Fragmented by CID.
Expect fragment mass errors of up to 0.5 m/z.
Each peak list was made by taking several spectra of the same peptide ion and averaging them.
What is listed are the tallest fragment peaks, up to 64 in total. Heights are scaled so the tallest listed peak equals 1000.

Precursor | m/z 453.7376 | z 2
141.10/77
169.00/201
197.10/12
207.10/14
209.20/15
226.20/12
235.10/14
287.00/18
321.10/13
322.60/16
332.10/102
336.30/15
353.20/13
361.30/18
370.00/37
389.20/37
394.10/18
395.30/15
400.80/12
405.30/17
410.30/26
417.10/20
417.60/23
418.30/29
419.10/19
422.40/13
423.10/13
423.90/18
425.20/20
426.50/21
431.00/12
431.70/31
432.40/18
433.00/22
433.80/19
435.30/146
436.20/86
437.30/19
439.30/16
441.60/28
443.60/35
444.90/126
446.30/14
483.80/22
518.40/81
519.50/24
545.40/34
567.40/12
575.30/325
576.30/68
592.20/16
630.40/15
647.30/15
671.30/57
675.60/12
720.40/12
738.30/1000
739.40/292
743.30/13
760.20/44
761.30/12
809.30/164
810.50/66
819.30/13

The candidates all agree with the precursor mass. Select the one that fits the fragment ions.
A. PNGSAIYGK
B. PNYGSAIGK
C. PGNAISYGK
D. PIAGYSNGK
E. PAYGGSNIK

E, which is PAYGGSNIK. Looking at matched b and y ions, we get 3 for A, 5 for B, 4 for C, 3 for D and 12 for E.

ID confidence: 0.99
Peak assignments: 518.40 y5+, 575.30 y6+, 738.30 y7+, 809.30 y8+, 169.00 b2+, 332.10 b3+, 389.20 b4+, 760.20 b8+, 141.10 a2+, 444.90 prec-H2O++, 519.50 y5+ 13C, 576.30 y6+ 13C, 739.40 y7+ 13C, 761.30 b8+ 13C